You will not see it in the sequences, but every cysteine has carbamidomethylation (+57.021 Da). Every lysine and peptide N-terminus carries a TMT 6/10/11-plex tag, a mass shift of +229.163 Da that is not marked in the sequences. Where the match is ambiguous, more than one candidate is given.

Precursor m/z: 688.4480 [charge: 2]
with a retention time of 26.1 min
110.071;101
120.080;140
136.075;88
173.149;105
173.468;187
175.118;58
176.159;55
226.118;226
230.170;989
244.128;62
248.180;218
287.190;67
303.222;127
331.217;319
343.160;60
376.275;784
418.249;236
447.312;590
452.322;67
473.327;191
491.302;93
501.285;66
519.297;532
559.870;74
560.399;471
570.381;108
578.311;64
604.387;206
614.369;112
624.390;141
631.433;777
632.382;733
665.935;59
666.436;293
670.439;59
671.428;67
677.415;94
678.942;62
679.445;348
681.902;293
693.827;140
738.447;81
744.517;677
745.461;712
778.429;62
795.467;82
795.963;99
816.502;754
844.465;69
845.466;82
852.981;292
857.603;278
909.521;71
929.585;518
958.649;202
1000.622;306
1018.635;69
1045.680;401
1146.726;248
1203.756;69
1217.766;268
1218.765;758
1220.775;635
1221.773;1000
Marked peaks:
  230.170 tag ion
  376.275 y1
  631.433 y4
  816.502 b6
  632.382 b4
  745.461 b5
  744.517 y5
  447.312 y2
  519.297 b3
  929.585 b7
  560.399 y3
  1045.680 y8
  679.445 prec-H2O²⁺
  331.217 b1
  1000.622 b8
  857.603 y6
  418.249 b2
  604.387 a4
  958.649 y7
  303.222 a1
  614.369 b4-H2O
  491.302 a3
  501.285 b3-H2O
ID: TSTILALAK [99%]
Elemental formula: C57[13C]8H116N12[15N]2O17
Precursor mass error: -2.7 ppm
Explained intensity: 60%
Cleavages seen: 8 of 8
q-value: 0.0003
Stretches of unproven order: none

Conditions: Sample source (organism): Thermochaetoides thermophila. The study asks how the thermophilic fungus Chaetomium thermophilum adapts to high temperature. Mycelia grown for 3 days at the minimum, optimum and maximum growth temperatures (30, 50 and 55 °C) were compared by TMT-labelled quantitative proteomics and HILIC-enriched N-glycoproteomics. The digesting enzyme was trypsin. Mass spectrometer: Q Exactive Plus. Fragmentation method: HCD.